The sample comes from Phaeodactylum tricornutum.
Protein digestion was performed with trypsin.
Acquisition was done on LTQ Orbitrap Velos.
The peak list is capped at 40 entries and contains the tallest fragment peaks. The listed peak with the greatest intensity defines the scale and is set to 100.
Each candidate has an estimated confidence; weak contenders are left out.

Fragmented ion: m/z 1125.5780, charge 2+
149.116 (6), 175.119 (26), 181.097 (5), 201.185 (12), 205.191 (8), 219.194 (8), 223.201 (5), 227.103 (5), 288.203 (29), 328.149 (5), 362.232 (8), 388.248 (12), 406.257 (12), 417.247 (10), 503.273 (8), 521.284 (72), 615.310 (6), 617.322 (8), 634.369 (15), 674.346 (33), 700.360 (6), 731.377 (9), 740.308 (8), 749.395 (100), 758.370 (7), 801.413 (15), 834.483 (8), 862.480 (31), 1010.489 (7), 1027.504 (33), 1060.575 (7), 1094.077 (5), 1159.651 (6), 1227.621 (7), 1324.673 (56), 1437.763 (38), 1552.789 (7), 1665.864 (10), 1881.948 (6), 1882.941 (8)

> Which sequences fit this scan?
[iTRAQ8plex]-TDLN[Deamidated]LPTVPETM[Oxidation]AEEIR
Estimated confidence: 95%
Lower-ranked matches: [iTRAQ8plex]-TDLN[Deamidated]LPTVP[Oxidation]ETMAEEIR - 5%

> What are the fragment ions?
y1 (175.119), y2 (288.203), y3 (417.247), y5 (617.322), b1 (406.257), b2 (521.284), b3 (634.369), b4 (749.395), b5 (862.480), b7 (1060.575), b8 (1159.651), y6-CH4SO (700.360), y9-CH4SO (1027.504), y11-CH4SO (1227.621), y12-CH4SO (1324.673), y14-CH4SO (1552.789), y15-CH4SO (1665.864), b2-H2O (503.273), b4-H2O (731.377), a5 (834.483), internal-PE (227.103), internal-PET (328.149)

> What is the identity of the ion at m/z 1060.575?
What appears at m/z 1060.575 is b7, namely the first 7 residues (TDLNLPT), charge 1+.

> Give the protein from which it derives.
Eukaryotic translation initiation factor 5A (PHATRDRAFT_17954, B7FR46), residues 112 to 128.

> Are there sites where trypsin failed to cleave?
No site was missed.

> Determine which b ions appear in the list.
b1, b2, b3, b4, b5, b7 and b8.